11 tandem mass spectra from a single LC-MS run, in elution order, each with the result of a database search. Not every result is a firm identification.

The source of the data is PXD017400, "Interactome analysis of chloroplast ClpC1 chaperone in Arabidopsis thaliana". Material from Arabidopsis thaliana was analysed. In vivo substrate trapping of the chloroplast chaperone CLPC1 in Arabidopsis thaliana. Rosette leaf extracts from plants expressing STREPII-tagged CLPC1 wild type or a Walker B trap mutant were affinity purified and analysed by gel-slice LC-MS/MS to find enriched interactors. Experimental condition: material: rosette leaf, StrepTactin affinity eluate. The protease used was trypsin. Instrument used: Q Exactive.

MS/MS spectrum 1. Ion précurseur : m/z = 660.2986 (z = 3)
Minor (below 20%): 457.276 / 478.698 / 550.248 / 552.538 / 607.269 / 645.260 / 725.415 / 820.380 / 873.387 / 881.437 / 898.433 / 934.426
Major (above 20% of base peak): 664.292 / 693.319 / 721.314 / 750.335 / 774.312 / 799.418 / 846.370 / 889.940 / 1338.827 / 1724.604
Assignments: 550.248: y5, 607.269: y6, 664.292: y7, 721.314: y8, 820.380: y9, 934.426: y10, 774.312: b7, 873.387: b8
ID: MVGENNEVTANVGGGS[Formyl]SSNK (long shot, 30%); or MVGENNEVTANVGGGSS[Formyl]SNK (long shot, 30%); or MVGENNEVTANVGGGSSS[Formyl]NK (long shot, 30%)
The doubt is over which residue is modified.

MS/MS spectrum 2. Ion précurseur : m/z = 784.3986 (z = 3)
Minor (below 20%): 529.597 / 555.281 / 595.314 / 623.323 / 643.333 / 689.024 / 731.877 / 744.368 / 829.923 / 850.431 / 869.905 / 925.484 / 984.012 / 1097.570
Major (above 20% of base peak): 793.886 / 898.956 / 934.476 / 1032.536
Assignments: 595.314: y12++, 793.886: y16++, 850.431: y17++, 898.956: y18++, 934.476: y19++, 984.012: y20++, 1032.536: y21++, 555.281: b6
ID: ASEPVAPLPANDRVGYGGPPSGSR (very likely, 90%)
Theoretical neutral mass: 2350.1666 Da
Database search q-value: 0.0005
Specificity: one end was not made by the enzyme

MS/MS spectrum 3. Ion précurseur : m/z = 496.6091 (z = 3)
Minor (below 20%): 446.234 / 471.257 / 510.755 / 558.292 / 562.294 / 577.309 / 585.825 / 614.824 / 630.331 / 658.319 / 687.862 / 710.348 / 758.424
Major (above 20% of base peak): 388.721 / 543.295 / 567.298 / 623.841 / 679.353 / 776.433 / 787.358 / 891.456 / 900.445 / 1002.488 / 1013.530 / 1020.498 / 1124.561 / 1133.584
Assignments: 776.433: y7, 388.721: y7++, 891.456: y8, 446.234: y8++, 1020.498: y9, 510.755: y9++, 1133.584: y10, 567.298: y10++, 623.841: y11++, 687.862: y12++, 758.424: y7-H2O, 1002.488: y9-H2O, 558.292: y10-H2O++, 679.353: y12-NH3++
ID: LQILEDGRLTDSK (near certain, 99%)
Theoretical neutral mass: 1486.7991 Da
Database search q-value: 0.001
Specificity: one end was not made by the enzyme

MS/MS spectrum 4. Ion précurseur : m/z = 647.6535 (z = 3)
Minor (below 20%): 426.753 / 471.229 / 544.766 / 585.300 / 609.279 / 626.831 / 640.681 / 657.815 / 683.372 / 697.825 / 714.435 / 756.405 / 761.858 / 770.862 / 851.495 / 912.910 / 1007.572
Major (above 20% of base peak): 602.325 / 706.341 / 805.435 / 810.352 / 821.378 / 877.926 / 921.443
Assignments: 602.325: y4, 544.766: y8++, 609.279: y9++, 657.815: y10++, 706.341: y11++, 770.862: y12++, 821.378: y13++, 877.926: y14++, 921.443: y15++, 585.300: y4-NH3, 471.229: y7-H2O++, 697.825: y11-NH3++, 761.858: y12-H2O++
ID: VSLTEPPEEEIDPC[Carbamidomethyl]R[Methyl]R (likely, 75%); or VSLTEPPEEEIDPC[Carbamidomethyl]RR[Methyl] (long shot, 5%)
The doubt is over which residue is modified.

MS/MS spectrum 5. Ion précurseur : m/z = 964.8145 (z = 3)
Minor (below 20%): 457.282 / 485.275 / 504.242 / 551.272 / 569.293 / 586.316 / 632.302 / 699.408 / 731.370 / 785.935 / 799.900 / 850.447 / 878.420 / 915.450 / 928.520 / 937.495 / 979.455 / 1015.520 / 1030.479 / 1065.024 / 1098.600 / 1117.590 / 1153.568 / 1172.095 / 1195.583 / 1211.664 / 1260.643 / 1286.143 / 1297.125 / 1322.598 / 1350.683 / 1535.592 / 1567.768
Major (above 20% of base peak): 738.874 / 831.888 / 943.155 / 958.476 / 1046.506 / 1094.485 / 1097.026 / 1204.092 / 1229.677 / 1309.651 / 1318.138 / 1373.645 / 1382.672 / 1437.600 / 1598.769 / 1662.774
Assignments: 504.242: y4, 632.302: y5, 731.370: y6, 979.455: y8, 1094.485: y9, 1322.598: y11, 1662.774: y14, 831.888: y14++, 1046.506: y19++, 1097.026: y20++, 1153.568: y21++, 1204.092: y22++, 1260.643: y23++, 1318.138: y24++, 485.275: b4, 586.316: b5, 699.408: b6, 928.520: b9, 1229.677: b12, 1030.479: y9-CH4SO, 1598.769: y14-CH4SO, 1065.024: y20-CH4SO++, 1172.095: y22-CH4SO++, 1195.583: y22-NH3++, 1309.651: y24-NH3++, 569.293: b5-NH3, 1211.664: b12-H2O, 1286.143: b24-NH3++, 457.282: a4, 943.155: prec-CH4SO+++, 958.476: prec-H2O+++
ID: KQDITITGASTLPKDEVDTM[Oxidation]VQEAER with an M+1 precursor (very likely, 90%)
Theoretical neutral mass: 2890.4230 Da

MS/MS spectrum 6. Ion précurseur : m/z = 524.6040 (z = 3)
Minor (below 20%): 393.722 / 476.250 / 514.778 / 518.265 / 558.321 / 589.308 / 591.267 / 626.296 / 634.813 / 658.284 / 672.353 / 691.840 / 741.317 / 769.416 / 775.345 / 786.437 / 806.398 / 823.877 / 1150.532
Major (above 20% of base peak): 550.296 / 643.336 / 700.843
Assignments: 786.437: y6, 393.722: y6++, 514.778: y8++, 550.296: y9++, 643.336: y10++, 700.843: y11++, 558.321: y4-NH3, 672.353: y5-NH3, 769.416: y6-NH3, 634.813: y10-NH3++, 691.840: y11-H2O++, 518.265: prec-H2O+++
ID: GLDWANQPNPFRR with an M+1 precursor (very likely, 90%)
Theoretical neutral mass: 1569.7801 Da
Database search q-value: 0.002

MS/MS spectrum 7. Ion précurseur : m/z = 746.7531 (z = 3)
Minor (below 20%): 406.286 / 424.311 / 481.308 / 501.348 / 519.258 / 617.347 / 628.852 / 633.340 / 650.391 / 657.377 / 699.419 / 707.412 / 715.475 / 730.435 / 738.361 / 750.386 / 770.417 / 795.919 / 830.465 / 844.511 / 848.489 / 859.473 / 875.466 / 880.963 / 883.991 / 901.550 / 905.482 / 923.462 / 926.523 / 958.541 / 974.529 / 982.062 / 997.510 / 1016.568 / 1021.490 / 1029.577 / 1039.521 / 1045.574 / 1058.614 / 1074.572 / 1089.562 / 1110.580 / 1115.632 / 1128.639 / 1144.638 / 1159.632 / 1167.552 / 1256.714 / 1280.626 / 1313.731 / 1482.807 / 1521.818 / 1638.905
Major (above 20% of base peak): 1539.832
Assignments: 501.348: y4, 715.475: y6, 844.511: y7, 1016.568: y8, 1115.632: y9, 1313.731: y11, 657.377: y11++, 1539.832: y13, 770.417: y13++, 1638.905: y14, 883.991: y15++, 982.062: y17++, 699.419: b6, 1521.818: y13-H2O, 650.391: int(PVKVPE)
ID: FQPVKVPEPTVD[Carbamidomethyl]ETIQILK (toss-up, 40%); or FQPVKVPEPTVDE[Carbamidomethyl]TIQILK (long shot, 35%)
The doubt is over which residue is modified.

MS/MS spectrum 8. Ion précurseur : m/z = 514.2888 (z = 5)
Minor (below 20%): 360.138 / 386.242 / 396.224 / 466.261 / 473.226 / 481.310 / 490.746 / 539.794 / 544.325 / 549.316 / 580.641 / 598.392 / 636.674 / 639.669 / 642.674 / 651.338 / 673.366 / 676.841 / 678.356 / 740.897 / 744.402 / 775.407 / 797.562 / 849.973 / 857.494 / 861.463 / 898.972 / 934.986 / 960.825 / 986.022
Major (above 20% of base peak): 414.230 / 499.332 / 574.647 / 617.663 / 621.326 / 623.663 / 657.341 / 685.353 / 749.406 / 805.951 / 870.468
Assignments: 549.316: y4, 678.356: y5, 775.407: y6, 466.261: y7++, 539.794: y8++, 621.326: y9++, 685.353: y10++, 749.406: y11++, 805.951: y12++, 870.468: y13++, 580.641: y13+++, 934.986: y14++, 623.663: y14+++, 657.341: y15+++, 386.242: b3, 499.332: b4, 598.392: b5, 676.841: y10-NH3++, 740.897: y11-NH3++, 861.463: y13-H2O++, 481.310: b4-H2O, 473.226: int(TEEL)
ID: [Carbamidomethyl]-IKSLVTEELKQYFRPEFLNR (toss-up, 45%); or IK[Carbamidomethyl]SLVTEELKQYFRPEFLNR (long shot, 30%)
The doubt is over which residue is modified.

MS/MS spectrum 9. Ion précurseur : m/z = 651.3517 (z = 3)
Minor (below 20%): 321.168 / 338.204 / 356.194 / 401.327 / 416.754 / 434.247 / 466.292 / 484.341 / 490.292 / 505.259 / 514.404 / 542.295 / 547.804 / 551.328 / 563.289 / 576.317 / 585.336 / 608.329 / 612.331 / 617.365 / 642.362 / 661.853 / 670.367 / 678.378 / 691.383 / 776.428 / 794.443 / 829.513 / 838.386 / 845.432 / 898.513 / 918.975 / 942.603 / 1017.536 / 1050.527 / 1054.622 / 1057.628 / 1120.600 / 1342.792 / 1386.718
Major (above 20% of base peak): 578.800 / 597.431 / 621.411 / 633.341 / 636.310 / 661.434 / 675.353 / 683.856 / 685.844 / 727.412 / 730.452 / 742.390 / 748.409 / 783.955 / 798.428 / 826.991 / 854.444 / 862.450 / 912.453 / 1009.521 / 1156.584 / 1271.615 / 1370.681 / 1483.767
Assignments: 434.247: y3, 563.289: y4, 691.383: y5, 748.409: y6, 862.450: y7, 1009.521: y8, 505.259: y8++, 1156.584: y9, 578.800: y9++, 1271.615: y10, 636.310: y10++, 1370.681: y11, 685.844: y11++, 1483.767: y12, 742.390: y12++, 356.194: b3, 845.432: y7-NH3, 854.444: y14-NH3++
ID: VQQLLVDFFNGKELC[Propionamide]K (likely, 70%)

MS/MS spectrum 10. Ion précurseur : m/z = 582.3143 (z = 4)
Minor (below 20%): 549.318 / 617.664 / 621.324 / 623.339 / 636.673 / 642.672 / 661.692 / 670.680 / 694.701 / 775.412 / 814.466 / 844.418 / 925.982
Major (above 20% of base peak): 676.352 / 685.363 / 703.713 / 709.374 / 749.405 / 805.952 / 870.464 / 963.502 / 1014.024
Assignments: 549.318: y4, 775.412: y6, 621.324: y9++, 685.363: y10++, 749.405: y11++, 805.952: y12++, 870.464: y13++, 963.502: y14++, 642.672: y14+++, 1014.024: y15++, 676.352: y15+++, 709.374: y16+++
ID: SLVTE[Carbamidomethyl]ELKQYFRPEFLNR (likely, 75%); or SLVTEE[Carbamidomethyl]LKQYFRPEFLNR (long shot, 10%)
The doubt is over which residue is modified.

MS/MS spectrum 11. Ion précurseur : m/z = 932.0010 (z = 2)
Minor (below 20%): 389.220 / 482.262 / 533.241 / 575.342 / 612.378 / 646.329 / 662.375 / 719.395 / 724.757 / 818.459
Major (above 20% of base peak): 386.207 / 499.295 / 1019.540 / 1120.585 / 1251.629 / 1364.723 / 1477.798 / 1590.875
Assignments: 575.342: y5, 662.375: y6, 719.395: y7, 818.459: y8, 1019.540: y10, 1120.585: y11, 1251.629: y12, 1364.723: y13, 1477.798: y14, 1590.875: y15, 386.207: b3, 499.295: b4, 612.378: b5, 482.262: b4-NH3
ID: [Carbamidomethyl]-NTLLIMTSNVGSSVIEK (likely, 70%)